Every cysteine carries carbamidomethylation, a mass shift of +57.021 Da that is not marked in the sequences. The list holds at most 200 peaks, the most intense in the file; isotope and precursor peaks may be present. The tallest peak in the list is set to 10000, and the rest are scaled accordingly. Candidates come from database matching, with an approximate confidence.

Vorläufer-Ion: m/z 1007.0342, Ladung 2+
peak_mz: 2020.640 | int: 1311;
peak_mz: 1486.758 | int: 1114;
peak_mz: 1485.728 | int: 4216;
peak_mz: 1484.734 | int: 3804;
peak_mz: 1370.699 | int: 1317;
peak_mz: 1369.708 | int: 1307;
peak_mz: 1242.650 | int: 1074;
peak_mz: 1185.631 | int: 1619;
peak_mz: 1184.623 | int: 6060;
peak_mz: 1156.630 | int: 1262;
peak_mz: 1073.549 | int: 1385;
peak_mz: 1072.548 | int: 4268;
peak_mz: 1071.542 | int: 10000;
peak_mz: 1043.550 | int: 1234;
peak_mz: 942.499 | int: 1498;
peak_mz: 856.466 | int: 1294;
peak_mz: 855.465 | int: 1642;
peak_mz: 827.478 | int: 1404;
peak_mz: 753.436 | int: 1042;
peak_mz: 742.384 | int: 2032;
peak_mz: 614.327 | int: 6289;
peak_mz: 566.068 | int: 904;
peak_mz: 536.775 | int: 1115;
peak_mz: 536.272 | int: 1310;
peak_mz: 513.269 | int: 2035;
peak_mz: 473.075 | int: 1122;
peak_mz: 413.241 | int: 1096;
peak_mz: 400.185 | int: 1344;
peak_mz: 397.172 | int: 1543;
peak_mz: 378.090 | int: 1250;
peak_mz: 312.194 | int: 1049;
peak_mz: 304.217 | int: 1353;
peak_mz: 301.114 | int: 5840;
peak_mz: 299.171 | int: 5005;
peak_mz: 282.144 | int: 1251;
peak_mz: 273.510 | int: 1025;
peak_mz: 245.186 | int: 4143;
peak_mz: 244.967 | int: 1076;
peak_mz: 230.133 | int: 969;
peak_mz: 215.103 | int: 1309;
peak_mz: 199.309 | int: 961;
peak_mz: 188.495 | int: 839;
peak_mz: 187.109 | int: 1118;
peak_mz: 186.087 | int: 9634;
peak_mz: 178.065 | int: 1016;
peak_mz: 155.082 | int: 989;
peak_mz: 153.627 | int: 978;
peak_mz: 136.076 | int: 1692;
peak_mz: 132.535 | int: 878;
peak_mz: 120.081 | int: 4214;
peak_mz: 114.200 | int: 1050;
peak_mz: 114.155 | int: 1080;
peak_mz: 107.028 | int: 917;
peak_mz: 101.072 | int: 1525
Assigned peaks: 245.19 is y2; 614.33 is b5; 742.38 is b6; 855.47 is b7; 942.50 is b8; 1071.54 is b9; 536.27 is b9²⁺; 1184.62 is b10; 1369.71 is b12; 1484.73 is b13; 413.24 is y4-NH3; 827.48 is a7; 1043.55 is a9; 1156.63 is a10; 299.17 is internal IGQ; 301.11 is internal GQD; 400.19 is internal GQDV; 101.07 is imm(Q); 536.78 is b9²⁺ iso1; 856.47 is b7 iso1; 1072.55 is b9 iso1; 1073.55 is b9 iso2; 1185.63 is b10 iso1; 1485.73 is b13 iso1
Rank 1: RQTLDQLSEIGQDVGQLL (prob. 99%)
Chemical formula: C85H145N25O31; Calculated monoisotopic mass: 2012.0538 Da; Explained intensity: 61%; Source protein: Utrophin (UTRN, P46939); Protein positions: 584-601; Protein's organism: Homo sapiens; Observed mass: 2012.054 Da

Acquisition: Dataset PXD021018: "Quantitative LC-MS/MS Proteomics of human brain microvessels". Derived from Homo sapiens. Enzyme: trypsin. Spectra from Q Exactive HF, fragmentation method HCD.